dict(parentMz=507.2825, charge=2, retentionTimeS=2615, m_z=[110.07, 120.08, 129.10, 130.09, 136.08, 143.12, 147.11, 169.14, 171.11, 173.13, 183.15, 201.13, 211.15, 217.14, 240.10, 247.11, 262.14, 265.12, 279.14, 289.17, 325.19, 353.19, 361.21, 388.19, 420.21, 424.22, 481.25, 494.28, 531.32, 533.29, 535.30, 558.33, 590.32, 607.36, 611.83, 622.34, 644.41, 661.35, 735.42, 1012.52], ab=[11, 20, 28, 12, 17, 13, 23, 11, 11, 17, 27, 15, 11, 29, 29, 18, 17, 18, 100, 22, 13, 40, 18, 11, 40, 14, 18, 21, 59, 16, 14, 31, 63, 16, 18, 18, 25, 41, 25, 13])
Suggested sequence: LSVGHIQPY [0.98]
Bond coverage: 4 of 8
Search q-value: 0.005
Cleavage: one end was not made by the enzyme
Stretches of unproven order: L1-S2, V3-H5, P8-Y9
Peak identities: immonium H = 110.07, immonium Y = 136.08, a2 = 173.13, b2 = 201.13, y2 = 279.14, b5 = 494.28, b6 = 607.36, b7 = 735.42

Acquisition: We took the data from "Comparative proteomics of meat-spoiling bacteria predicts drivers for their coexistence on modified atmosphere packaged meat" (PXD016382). Sample details: material: bacterial cells; medium: meat simulation medium; time: exponential growth phase. Protein cleavage by trypsin. The spectra come from Q Exactive HF-X, and fragmentation was by HCD.